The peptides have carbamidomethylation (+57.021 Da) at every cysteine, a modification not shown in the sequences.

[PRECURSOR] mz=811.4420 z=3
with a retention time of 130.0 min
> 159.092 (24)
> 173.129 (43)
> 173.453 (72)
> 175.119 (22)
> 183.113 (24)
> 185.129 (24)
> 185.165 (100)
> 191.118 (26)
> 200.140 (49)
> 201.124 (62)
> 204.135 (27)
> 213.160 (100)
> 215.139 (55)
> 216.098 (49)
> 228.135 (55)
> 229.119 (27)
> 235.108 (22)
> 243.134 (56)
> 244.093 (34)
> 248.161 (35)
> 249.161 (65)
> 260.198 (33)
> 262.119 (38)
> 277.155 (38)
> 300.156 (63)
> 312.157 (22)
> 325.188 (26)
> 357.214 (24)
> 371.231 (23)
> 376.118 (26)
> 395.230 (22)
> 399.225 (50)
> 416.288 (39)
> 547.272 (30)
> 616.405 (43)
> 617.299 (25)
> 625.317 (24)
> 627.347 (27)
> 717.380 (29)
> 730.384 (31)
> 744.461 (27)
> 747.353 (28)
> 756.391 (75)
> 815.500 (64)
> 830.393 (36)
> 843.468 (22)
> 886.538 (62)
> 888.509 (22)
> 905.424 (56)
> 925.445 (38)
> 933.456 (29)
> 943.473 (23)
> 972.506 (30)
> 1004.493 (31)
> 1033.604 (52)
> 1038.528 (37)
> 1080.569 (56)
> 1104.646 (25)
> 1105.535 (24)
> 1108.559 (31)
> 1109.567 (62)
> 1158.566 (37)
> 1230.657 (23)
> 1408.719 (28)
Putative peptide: LKDMELIELNEAFAAQSLGVIK
Match probability: 0.99
Mods: none; Chemical formula: C109H182N26O34S; Share of listed intensity explained: 21%; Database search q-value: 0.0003; Source protein: Acetyl-CoA C-acetyltransferase (atoB, D5RE94)
Assigned peaks:
y2	260.198
b3	357.214
int(DME)	376.118
y4	416.288
y6	616.405
b5	617.299
b6	730.384
y7	744.461
y8	815.500
b7	843.468
y9	886.538
b17-H2O^2+	943.473
b8	972.506
y10	1033.604
y11	1104.646

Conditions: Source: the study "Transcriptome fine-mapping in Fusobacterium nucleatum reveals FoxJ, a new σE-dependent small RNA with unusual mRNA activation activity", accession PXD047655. The sample was sourced from Fusobacterium nucleatum subsp. nucleatum ATCC 23726. The sample: strain: ATCC 23726; material: cells; genome: NZ_CP028109.1. Proteins were digested with trypsin. For these measurements the instrument was Orbitrap Fusion and fragmentation was done by HCD.